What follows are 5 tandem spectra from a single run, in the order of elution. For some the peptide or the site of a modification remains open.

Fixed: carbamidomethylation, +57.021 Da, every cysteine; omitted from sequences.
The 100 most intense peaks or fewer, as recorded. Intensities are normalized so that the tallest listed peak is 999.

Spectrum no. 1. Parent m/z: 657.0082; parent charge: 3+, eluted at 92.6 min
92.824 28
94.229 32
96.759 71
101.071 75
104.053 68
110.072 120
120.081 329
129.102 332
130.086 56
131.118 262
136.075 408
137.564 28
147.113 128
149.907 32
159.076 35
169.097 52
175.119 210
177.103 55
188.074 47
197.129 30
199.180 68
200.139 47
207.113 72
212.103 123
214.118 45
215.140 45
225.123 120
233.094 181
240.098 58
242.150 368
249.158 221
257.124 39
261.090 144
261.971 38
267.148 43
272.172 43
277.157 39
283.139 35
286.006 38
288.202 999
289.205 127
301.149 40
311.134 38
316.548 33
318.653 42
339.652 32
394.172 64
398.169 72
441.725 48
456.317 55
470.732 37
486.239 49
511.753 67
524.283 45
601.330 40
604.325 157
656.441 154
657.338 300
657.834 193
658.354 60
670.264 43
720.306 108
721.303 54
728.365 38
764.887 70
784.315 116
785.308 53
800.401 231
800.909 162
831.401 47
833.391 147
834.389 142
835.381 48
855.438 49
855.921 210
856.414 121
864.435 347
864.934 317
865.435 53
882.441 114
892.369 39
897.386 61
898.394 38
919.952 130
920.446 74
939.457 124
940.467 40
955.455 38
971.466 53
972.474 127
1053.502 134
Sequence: IQQATIQEGNREPTDLR (0.90)
Peak labels: 101.071: Q immonium | 175.119: y1 | 225.123: b2-NH3 | 242.150: b2 | 283.139: int(QAT-H2O) | 288.202: y2 | 289.205: y2 isotope | 301.149: int(QAT) | 524.283: b5-H2O | 601.330: y5 | 764.887: y13^2 | 800.401: y14^2 | 800.909: y14^2 isotope | 855.438: y15-H2O^2 | 855.921: y15-NH3^2 | 864.435: y15^2 | 864.934: y15^2 isotope | 865.435: y15^2 2nd isotope | 919.952: y16-NH3^2 | 920.446: y16-NH3^2 isotope

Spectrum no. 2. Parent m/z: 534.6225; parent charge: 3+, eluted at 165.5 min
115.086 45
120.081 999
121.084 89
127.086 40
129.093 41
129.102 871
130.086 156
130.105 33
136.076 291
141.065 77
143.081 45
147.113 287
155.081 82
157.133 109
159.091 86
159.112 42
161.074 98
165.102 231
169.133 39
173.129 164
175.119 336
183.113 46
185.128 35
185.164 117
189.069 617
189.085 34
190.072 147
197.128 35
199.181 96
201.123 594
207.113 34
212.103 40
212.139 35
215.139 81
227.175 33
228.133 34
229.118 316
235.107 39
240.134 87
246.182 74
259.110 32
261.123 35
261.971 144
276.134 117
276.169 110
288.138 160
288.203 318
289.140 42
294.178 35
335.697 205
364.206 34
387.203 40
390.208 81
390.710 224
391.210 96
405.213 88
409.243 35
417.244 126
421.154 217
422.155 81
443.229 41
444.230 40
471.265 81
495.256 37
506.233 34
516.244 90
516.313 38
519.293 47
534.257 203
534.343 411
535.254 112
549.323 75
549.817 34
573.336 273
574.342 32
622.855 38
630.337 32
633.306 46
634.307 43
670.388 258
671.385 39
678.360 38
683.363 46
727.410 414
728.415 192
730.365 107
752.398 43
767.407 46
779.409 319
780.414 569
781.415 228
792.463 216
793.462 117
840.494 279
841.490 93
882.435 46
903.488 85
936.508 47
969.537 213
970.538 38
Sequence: not identified

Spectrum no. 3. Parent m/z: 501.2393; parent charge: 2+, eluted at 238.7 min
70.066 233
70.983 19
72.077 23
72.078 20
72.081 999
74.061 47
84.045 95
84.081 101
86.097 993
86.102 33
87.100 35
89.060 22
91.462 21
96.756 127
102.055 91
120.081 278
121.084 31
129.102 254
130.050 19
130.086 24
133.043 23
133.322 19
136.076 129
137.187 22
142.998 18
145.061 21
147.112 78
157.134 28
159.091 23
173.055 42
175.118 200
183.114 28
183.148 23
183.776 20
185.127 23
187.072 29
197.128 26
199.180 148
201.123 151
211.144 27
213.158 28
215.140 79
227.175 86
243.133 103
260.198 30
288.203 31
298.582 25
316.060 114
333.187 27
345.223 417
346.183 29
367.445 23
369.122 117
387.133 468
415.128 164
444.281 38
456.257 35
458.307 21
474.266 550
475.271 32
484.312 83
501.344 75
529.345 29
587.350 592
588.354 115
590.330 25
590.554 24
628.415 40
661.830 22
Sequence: not identified

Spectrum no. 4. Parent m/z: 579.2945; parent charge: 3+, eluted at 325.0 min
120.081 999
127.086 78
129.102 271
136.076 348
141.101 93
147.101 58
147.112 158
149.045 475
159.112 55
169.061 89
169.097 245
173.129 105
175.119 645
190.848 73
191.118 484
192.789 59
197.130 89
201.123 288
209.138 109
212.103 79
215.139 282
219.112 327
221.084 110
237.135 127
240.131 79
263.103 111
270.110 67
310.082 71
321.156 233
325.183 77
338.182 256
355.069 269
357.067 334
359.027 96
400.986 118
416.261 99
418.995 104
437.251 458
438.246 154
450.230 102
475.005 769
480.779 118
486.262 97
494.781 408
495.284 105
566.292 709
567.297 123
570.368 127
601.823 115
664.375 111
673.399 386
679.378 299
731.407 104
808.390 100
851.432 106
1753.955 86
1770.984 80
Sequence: no peptide assigned

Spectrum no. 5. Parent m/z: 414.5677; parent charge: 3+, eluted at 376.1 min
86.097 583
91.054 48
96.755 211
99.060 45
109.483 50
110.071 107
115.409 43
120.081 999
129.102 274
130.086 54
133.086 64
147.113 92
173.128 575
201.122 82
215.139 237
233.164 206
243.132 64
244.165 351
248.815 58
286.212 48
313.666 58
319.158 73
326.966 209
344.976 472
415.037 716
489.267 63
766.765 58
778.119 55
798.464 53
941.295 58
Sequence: none found

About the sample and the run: In terms of species, the sample is from Trichoplax sp. H2. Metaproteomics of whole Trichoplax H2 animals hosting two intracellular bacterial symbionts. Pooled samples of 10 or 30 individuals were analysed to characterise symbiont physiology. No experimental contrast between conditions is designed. The sample: material: whole animals. The proteins were cleaved with trypsin. The measurements used Q Exactive as the mass spectrometer and HCD for fragmentation.